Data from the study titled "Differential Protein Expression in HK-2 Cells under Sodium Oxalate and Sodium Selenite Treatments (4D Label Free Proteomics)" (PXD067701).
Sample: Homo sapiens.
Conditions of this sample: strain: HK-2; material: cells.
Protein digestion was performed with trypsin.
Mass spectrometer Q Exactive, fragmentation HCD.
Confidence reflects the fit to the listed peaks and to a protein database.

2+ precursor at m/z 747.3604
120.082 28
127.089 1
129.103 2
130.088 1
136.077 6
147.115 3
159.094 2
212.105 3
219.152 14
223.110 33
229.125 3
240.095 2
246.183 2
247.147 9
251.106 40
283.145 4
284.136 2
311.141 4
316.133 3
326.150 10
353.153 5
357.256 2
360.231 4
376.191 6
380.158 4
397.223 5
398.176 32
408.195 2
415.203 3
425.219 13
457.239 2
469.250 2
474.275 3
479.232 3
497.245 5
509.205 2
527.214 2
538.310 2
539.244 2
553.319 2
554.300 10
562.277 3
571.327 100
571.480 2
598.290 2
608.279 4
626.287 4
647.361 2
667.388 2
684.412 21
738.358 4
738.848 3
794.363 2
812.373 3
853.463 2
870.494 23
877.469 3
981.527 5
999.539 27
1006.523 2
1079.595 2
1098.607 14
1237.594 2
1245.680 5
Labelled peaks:
229.125 a(2)
240.095 b(2)-NH3
311.141 b(3)-NH3
647.361 y(5)
738.358 prec-H2O(2+)
738.848 prec-NH3(2+)
877.469 y(7)
1006.523 y(8)
1237.594 y(10)
Putative peptide: QQAC(cam)EMVMDILR
Probability: 0.45